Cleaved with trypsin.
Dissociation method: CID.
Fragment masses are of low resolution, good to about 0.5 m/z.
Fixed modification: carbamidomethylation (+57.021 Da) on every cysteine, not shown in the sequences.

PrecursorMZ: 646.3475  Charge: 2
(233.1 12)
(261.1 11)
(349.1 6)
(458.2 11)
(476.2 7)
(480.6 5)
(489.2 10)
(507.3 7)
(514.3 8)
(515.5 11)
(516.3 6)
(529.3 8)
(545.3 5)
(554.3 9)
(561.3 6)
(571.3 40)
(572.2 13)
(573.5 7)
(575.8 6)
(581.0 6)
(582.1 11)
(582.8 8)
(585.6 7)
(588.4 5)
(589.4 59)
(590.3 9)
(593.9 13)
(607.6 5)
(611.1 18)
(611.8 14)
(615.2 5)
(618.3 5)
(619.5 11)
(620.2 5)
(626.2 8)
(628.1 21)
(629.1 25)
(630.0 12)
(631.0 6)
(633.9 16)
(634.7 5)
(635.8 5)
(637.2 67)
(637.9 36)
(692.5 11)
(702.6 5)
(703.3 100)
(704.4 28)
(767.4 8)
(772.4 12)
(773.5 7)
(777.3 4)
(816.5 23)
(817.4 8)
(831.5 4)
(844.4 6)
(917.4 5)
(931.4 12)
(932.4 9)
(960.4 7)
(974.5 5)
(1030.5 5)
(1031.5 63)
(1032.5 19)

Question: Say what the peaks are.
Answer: 703.3 y7 | 637.2 precursor-H2O 2+ | 1031.5 y11 | 589.4 b6 | 571.3 b6-H2O | 704.4 y7 isotope | 816.5 y8 | 1032.5 y11 isotope | 572.2 b6-H2O isotope | 233.1 a2 | 458.2 b5-H2O | 261.1 b2 | 590.3 b6 isotope | 817.4 y8 isotope | 476.2 b5 | 561.3 a6 | 844.4 b9 | 349.1 y3 | 1030.5 b11 | 974.5 y10 | 917.4 y9

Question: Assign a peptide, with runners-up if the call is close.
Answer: IFGGTIPGTVSDK [0.99]

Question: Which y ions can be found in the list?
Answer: y3, y7, y8, y9, y10 and y11.